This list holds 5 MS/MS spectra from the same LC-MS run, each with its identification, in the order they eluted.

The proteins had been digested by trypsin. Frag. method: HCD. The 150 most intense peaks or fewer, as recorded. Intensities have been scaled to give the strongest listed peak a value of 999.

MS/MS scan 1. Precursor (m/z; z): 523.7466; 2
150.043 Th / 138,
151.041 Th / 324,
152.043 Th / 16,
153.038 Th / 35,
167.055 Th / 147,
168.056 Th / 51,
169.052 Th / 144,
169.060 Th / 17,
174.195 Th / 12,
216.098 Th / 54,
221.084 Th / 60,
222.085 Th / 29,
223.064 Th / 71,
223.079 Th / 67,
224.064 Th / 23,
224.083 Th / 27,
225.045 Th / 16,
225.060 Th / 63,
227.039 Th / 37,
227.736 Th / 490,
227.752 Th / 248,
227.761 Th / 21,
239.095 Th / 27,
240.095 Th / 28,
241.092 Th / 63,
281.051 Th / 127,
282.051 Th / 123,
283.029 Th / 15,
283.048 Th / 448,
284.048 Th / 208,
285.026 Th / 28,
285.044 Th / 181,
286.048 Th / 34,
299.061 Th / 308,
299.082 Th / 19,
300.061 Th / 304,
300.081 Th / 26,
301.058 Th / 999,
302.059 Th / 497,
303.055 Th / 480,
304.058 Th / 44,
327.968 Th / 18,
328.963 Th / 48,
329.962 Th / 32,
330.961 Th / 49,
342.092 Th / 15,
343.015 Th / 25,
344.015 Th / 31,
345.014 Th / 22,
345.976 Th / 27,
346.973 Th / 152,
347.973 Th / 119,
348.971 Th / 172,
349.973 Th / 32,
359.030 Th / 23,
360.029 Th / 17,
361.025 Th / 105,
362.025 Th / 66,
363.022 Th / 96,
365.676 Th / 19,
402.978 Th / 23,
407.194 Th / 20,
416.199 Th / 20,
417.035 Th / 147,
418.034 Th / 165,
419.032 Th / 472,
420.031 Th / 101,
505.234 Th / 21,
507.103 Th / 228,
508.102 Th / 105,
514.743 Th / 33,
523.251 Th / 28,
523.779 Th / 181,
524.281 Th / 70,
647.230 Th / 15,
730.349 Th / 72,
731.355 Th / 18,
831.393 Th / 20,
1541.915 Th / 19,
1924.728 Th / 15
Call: SQTPQDTNR
Est. probability: 90%
Calculated monoisotopic mass: 1045.4789 Da
Bonds covered: 3 of 8
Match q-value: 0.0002
Observed mass: 1045.479 Da
Fragment assignments:
216.098 → b2
365.676 → y6++
407.194 → y7-H2O++
416.199 → y7++
505.234 → y4
514.743 → parent-H2O++
730.349 → y6
731.355 → y6 M+1
831.393 → y7

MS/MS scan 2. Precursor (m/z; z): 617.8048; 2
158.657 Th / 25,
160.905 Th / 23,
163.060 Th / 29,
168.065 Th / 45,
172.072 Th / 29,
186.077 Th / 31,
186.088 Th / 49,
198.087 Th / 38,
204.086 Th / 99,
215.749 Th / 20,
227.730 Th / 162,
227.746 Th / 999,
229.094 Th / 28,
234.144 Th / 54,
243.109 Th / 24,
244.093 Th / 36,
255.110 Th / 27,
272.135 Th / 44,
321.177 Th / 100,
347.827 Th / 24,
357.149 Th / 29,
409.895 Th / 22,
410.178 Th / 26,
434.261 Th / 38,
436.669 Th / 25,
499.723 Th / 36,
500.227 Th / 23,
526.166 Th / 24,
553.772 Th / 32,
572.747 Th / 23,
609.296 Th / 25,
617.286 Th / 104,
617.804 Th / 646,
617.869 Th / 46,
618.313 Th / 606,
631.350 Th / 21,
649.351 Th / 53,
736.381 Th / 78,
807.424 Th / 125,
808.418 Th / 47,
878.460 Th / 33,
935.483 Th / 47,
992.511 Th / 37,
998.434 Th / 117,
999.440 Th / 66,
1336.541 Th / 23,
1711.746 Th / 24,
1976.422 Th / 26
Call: AGGGGGAASSQLSSK
Est. probability: 90%
Calculated monoisotopic mass: 1233.5949 Da
Bonds covered: 11 of 14
Observed mass: 1233.595 Da
Fragment assignments:
172.072 → GGG internal
186.088 → b3
229.094 → GGGG internal
234.144 → y2
243.109 → b4
321.177 → y3
357.149 → b6
410.178 → b7-H2O
434.261 → y4
553.772 → y13++
609.296 → parent-NH3++
617.804 → parent++
631.350 → y6-H2O
649.351 → y6
736.381 → y7
807.424 → y8
878.460 → y9
935.483 → y10
992.511 → y11

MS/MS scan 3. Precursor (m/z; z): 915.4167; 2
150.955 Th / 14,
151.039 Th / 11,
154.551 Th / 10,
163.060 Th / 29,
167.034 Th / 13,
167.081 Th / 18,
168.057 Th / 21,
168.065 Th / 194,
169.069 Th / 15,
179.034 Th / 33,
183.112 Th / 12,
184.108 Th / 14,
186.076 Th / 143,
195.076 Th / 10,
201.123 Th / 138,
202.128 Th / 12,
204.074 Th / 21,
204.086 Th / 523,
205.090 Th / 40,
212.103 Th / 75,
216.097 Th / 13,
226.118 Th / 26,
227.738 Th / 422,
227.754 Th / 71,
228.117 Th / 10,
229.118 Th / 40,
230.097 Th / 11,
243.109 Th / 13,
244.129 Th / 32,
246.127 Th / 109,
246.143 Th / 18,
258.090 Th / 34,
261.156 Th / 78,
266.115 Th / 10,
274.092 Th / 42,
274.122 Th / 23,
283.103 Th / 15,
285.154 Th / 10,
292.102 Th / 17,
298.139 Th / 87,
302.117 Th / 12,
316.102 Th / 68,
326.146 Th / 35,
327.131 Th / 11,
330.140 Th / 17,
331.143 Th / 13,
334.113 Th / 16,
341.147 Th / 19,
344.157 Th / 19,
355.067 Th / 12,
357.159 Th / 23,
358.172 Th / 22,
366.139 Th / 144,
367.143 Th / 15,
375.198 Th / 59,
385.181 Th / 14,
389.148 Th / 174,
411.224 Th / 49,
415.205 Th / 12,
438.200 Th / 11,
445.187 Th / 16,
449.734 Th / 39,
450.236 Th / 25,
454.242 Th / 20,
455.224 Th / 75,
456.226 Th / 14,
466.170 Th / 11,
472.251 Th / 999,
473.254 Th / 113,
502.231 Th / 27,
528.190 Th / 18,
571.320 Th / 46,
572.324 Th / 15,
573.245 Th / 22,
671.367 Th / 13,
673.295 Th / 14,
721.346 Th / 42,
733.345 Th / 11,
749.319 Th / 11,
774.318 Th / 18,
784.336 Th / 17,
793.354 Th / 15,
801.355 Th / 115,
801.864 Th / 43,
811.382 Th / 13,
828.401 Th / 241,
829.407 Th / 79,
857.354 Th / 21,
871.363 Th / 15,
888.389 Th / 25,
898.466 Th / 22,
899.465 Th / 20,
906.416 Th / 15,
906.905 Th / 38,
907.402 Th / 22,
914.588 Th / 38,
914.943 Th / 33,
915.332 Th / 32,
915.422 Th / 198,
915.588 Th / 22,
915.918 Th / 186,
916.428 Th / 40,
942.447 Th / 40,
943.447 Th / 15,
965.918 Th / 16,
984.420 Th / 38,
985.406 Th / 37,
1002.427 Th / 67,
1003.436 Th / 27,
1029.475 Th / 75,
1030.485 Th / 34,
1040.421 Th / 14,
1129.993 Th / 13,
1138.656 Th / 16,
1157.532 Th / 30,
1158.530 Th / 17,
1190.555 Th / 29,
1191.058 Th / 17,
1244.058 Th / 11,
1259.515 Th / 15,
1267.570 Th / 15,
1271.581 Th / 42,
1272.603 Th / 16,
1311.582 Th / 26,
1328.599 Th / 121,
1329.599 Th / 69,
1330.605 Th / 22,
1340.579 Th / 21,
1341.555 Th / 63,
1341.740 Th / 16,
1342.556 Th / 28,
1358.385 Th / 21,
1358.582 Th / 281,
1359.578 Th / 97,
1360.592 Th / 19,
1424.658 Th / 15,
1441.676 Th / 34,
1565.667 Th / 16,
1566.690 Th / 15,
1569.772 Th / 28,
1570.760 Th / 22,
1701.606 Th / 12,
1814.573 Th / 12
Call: DIC[Carbamidomethyl]IGNQSNPC[Carbamidomethyl]VPNNK
Est. probability: 99%
Calculated monoisotopic mass: 1828.8196 Da
Bonds covered: 12 of 15
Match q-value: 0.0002
Observed mass: 1828.819 Da
Fragment assignments:
184.108 → NP-CO internal
201.123 → a2
202.128 → a2 M+1
212.103 → NP internal
216.097 → QS internal
229.118 → b2
230.097 → PC[Carbamidomethyl]-CO internal
243.109 → NQ internal
244.129 → y2-NH3
246.127 → IC[Carbamidomethyl]-CO internal
258.090 → PC[Carbamidomethyl] internal
261.156 → y2
274.122 → IC[Carbamidomethyl] internal
285.154 → IGN internal
326.146 → PNN internal
330.140 → NQS internal
331.143 → C[Carbamidomethyl]IG internal
357.159 → PC[Carbamidomethyl]V internal
358.172 → y3-NH3
375.198 → y3
389.148 → b3
445.187 → C[Carbamidomethyl]IGN internal
454.242 → y4-H2O
455.224 → y4-NH3
456.226 → y4-NH3 M+1
472.251 → y4
473.254 → y4 M+1
502.231 → b4
571.320 → y5
572.324 → y5 M+1
673.295 → b6
721.346 → y13++
784.336 → b7-NH3
801.355 → b7
811.382 → y7-NH3
828.401 → y7
829.407 → y7 M+1
871.363 → b8-NH3
888.389 → b8
906.416 → parent-H2O++
906.905 → parent-NH3++
907.402 → parent-NH3++ M+1
915.422 → parent++
915.918 → parent++ M+1
916.428 → parent++ M+2
942.447 → y8
943.447 → y8 M+1
984.420 → b9-H2O
985.406 → b9-NH3
1002.427 → b9
1003.436 → b9 M+1
1029.475 → y9
1030.485 → y9 M+1
1157.532 → y10
1158.530 → y10 M+1
1259.515 → b11
1271.581 → y11
1311.582 → y12-NH3
1328.599 → y12
1329.599 → y12 M+1
1330.605 → y12 M+2
1340.579 → b12-H2O
1341.555 → b12-NH3
1342.556 → b12-NH3 M+1
1358.582 → b12
1359.578 → b12 M+1
1360.592 → b12 M+2
1424.658 → y13-NH3
1441.676 → y13

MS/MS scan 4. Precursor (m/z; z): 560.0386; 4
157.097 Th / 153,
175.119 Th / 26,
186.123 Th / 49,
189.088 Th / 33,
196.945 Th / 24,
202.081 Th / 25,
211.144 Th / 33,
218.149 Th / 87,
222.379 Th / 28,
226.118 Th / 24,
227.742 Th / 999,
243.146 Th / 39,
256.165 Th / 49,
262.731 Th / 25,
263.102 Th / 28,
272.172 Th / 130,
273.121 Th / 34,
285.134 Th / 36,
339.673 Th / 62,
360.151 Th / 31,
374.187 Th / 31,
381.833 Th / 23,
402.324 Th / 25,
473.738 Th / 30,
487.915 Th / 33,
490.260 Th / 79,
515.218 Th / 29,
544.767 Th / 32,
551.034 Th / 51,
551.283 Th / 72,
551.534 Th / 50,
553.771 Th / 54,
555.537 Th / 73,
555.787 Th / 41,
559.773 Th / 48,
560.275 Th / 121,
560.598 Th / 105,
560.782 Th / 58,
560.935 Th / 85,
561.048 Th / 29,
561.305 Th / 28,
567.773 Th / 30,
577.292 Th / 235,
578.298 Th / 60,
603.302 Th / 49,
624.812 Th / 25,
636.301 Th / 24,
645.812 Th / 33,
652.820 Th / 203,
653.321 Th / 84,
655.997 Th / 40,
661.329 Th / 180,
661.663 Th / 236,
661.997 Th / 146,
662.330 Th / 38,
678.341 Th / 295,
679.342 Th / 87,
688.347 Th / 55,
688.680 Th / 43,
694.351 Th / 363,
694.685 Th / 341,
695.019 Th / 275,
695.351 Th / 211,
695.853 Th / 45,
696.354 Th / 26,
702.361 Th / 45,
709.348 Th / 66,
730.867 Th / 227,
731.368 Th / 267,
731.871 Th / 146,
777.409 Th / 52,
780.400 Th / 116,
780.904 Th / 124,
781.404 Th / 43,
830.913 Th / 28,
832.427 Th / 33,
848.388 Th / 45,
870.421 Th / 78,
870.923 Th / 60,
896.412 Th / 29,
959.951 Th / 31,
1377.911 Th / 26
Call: GVVGGKMDENRFVAVTSSNAAK
Est. probability: 90%
Calculated monoisotopic mass: 2236.1270 Da
Bonds covered: 9 of 21
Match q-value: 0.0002
Observed mass: 2236.125 Da
Fragment assignments:
157.097 → b2
186.123 → GK internal
189.088 → TS internal
202.081 → SN internal
218.149 → y2
243.146 → GGK internal
256.165 → b3
273.121 → SNA internal
339.673 → y7++
360.151 → SSNA internal
374.187 → GGKM internal
490.260 → y5
515.218 → DENR internal
555.537 → parent-H2O++++
555.787 → parent-H2O++++ M+1
577.292 → y6
578.298 → y6 M+1
645.812 → b12++
661.329 → y19+++
661.663 → y19+++ M+1
661.997 → y19+++ M+2
662.330 → y19+++ M+3
678.341 → y7
679.342 → y7 M+1
694.351 → y20+++
694.685 → y20+++ M+1
695.019 → y20+++ M+2
695.351 → y20+++ M+3
730.867 → b14++
731.368 → b14++ M+1
731.871 → b14++ M+2
777.409 → y8
780.400 → b15++
780.904 → b15++ M+1
781.404 → b15++ M+2
870.421 → y16++
870.923 → y16++ M+1

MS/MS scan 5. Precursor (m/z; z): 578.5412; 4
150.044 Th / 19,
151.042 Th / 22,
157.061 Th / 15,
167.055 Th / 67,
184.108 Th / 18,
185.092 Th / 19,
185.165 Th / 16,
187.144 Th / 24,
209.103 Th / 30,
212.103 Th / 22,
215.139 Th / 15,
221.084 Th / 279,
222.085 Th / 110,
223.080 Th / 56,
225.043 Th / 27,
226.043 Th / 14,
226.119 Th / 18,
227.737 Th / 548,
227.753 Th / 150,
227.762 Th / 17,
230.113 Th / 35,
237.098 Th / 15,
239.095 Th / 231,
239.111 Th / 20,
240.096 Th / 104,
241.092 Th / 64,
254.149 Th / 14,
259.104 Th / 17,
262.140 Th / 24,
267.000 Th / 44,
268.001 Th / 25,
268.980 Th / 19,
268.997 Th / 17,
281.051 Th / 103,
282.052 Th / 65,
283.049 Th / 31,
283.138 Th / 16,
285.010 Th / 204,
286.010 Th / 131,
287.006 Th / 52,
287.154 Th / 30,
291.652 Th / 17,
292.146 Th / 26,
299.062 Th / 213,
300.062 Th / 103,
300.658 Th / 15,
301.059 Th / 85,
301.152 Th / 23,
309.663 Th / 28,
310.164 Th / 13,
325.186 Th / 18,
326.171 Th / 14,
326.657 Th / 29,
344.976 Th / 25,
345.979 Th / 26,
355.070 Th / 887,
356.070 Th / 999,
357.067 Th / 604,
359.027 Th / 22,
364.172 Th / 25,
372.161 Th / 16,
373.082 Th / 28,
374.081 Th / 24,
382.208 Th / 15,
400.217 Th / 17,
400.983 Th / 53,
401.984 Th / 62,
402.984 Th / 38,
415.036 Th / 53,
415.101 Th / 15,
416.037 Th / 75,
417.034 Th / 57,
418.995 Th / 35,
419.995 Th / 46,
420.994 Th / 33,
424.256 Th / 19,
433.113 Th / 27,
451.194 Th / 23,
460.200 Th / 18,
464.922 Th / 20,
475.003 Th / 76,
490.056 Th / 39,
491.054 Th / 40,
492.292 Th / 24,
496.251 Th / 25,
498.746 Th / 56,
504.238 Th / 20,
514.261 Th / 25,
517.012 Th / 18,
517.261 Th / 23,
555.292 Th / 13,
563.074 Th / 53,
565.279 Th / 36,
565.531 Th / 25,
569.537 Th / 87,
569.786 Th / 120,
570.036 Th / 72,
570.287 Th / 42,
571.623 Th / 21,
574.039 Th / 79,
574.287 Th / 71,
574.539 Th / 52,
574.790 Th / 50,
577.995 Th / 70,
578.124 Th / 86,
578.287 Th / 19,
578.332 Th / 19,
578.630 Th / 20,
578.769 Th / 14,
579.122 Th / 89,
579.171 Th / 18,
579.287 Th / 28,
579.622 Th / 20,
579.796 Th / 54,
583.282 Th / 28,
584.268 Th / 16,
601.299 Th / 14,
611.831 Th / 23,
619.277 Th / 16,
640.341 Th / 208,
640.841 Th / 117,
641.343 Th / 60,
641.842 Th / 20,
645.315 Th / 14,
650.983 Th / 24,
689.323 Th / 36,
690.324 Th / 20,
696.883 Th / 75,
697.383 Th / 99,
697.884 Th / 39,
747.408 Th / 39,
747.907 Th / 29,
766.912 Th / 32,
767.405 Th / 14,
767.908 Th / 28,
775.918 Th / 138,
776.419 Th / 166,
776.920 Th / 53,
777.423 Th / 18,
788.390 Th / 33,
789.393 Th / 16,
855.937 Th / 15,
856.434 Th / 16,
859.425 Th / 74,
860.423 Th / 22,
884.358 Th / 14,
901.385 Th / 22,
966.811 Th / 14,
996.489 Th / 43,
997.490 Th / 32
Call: QTIGNSC[Carbamidomethyl]GTIGLIHAVANNQDK
Est. probability: 99%
Calculated monoisotopic mass: 2310.1386 Da
Bonds covered: 16 of 21
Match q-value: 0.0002
Observed mass: 2310.136 Da
Fragment assignments:
212.103 → b2-H2O
230.113 → b2
262.140 → y2
325.186 → b3-H2O
326.171 → b3-NH3
382.208 → b4-H2O
400.217 → b4
464.922 → y13+++
496.251 → b5-H2O
498.746 → y9++
504.238 → y4
514.261 → b5
555.292 → y10++
574.039 → parent-H2O++++
574.287 → parent-NH3++++
574.539 → parent-NH3++++ M+1
574.790 → parent-NH3++++ M+2
583.282 → b6-H2O
584.268 → b6-NH3
601.299 → b6
611.831 → y11++
640.341 → y12++
640.841 → y12++ M+1
641.343 → y12++ M+2
641.842 → y12++ M+3
689.323 → y6
690.324 → y6 M+1
696.883 → y13++
697.383 → y13++ M+1
697.884 → y13++ M+2
747.408 → y14++
747.907 → y14++ M+1
766.912 → y15-H2O++
775.918 → y15++
776.419 → y15++ M+1
776.920 → y15++ M+2
777.423 → y15++ M+3
788.390 → y7
789.393 → y7 M+1
855.937 → y16++
856.434 → y16++ M+1
859.425 → y8
860.423 → y8 M+1
901.385 → b9-H2O
996.489 → y9
997.490 → y9 M+1